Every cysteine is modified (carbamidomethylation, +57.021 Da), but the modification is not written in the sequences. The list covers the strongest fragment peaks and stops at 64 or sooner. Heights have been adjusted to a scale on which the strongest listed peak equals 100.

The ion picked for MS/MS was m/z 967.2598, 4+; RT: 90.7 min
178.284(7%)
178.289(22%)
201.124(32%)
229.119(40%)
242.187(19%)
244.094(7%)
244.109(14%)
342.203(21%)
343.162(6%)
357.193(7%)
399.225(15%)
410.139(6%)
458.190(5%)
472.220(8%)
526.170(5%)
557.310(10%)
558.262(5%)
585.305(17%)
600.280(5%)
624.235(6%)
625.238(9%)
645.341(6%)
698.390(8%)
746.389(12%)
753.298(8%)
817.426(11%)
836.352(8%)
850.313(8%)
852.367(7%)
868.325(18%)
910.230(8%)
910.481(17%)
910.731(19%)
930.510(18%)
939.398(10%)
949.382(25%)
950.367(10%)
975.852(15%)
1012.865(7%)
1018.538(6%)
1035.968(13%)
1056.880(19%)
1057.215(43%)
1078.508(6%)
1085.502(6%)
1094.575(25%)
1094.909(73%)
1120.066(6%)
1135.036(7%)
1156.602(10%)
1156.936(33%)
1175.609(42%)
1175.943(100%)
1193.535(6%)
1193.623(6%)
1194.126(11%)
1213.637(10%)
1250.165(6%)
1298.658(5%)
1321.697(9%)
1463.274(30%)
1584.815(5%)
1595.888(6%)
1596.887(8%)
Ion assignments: 645.341 [y7]; 746.389 [y8]; 817.426 [y9]; 930.510 [y10]; 1595.888 [y16]; 1193.623 [y23²⁺]; 1250.165 [y24²⁺]; 1321.697 [y25²⁺]; 1463.274 [y28²⁺]; 975.852 [y28³⁺]; 1018.538 [y29³⁺]; 1584.815 [y30²⁺]; 1056.880 [y30³⁺]; 1094.575 [y31³⁺]; 1156.602 [y32³⁺]; 1175.609 [y33³⁺]; 910.230 [y34⁴⁺]; 229.119 [b2]; 342.203 [b3]; 399.225 [b4]; 585.305 [b5]; 698.390 [b6]; 1298.658 [b23²⁺]; 201.124 [a2]; 557.310 [a5]; 343.162 [internal DIN]; 357.193 [internal IGW]; 472.220 [internal GWID]; 910.481 [y34⁴⁺ iso1]; 910.731 [y34⁴⁺ iso2]; 1057.215 [y30³⁺ iso1]; 1094.909 [y31³⁺ iso1]; 1156.936 [y32³⁺ iso1]; 1175.943 [y33³⁺ iso1]; 1194.126 [y23²⁺ iso1]; 1596.887 [y16 iso1]
Top hit: DLIGWIDQPSVE[Methyl]LSNALMHHPDINLILATGGPGMVK 0.40; else other 0.60
Precursor neutral mass: 3865.010 Da

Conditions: The specimen is from Escherichia coli. Experimental condition: fraction: peptide SEC fraction 5. The peptides come from proteins digested with trypsin. How were the spectra acquired? On Orbitrap Fusion Lumos, using HCD.